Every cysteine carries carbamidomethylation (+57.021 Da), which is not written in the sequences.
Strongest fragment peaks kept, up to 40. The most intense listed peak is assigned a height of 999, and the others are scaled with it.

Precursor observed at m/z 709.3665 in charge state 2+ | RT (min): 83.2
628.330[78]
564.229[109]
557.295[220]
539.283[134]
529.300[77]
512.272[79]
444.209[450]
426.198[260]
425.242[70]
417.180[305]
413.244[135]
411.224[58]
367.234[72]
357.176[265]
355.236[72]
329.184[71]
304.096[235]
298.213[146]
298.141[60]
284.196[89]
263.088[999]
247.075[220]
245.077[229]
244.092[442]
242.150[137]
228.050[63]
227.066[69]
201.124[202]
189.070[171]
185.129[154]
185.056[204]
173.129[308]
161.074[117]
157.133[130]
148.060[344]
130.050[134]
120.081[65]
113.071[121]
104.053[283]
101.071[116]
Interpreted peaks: 263.088 (y2), 444.209 (b4), 244.092 (internal QD), 148.060 (y1), 173.129 (a2), 417.180 (internal LGMD), 104.053 (imm M), 357.176 (internal LQD), 426.198 (b4-H2O), 304.096 (internal GMD), 245.077 (y2-H2O), 247.075 (internal MD), 557.295 (b5), 201.124 (b2), 189.070 (internal GM), 185.129 (internal IA), 298.213 (internal IIA), 242.150 (internal LQ), 539.283 (b5-H2O), 130.050 (y1-H2O), 157.133 (internal IA-CO), 161.074 (internal GM-CO), 101.071 (imm Q), 564.229 (y5), 284.196 (internal ILG), 529.300 (a5), 355.236 (internal AILG), 329.184 (b3)
Match: SLQDIIAILGMDE
Match confidence: confident, 99%
Also possible: none close
Formula: C61H104N14O22S | Calculated mass: 1416.7170 Da | Precursor error: +1.0 ppm | Cleavages seen: 7 of 12 | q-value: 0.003 | From protein: ATP synthase F(1) complex catalytic subunit beta, mitochondrial (Atp5f1b, P56480) | Location: 433-445 | Measured neutral mass: 1416.718 Da | Cleavage: one end was not made by the enzyme | Stretches of unproven order: S1-L2, I6-I8, L9-M11

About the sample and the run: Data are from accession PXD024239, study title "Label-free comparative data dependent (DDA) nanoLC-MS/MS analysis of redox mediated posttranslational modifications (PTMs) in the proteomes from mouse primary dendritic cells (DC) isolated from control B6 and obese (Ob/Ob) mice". The sample originates from Mus musculus. The study asks whether obesity and type 2 diabetes-like metabolic conditions increase glycation, glycoxidation and carbonylation of proteins in antigen presenting cells. Dendritic cells were isolated from leptin-deficient Ob/Ob mice and age-matched C57BL/6 controls in biological triplicates, and label-free bottom-up proteomics mapped redox-mediated post-translational modifications. The peptides come from proteins digested with trypsin. The data come from Q Exactive HF.